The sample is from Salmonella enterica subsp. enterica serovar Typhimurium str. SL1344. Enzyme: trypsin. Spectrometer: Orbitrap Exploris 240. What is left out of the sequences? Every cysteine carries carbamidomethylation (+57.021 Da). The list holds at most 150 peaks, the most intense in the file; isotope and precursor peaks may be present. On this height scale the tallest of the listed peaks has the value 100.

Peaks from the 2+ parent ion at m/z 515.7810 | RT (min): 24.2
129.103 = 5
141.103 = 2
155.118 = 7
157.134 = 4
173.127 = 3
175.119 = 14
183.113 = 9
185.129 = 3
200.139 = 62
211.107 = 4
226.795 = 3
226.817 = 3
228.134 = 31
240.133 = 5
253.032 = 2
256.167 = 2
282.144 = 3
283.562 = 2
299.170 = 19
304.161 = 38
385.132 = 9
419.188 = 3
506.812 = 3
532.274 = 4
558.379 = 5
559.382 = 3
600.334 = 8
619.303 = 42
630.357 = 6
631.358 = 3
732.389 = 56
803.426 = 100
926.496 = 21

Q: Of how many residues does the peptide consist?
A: Peptide length = 9 residues.

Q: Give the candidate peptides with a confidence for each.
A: NLALSIDER
Certainty: high, 99%

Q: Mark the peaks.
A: 175.119 y(1), 304.161 y(2), 419.188 y(3), 532.274 y(4), 619.303 y(5), 732.389 y(6), 803.426 y(7), 228.134 b(2), 299.170 b(3), 211.107 b(2)-NH3, 282.144 b(3)-NH3, 200.139 a(2), 157.134 internal-LA-CO, 185.129 internal-LA

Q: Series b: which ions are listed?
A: b2 and b3.

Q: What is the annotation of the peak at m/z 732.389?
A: That peak, m/z 732.389, is y(6): the last 6 residues (LSIDER), charge 1+.

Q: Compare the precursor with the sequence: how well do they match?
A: That is an error of +1.9 ppm, since the calculated m/z is 515.7800.

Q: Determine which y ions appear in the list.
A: y1, y2, y3, y4, y5, y6 and y7.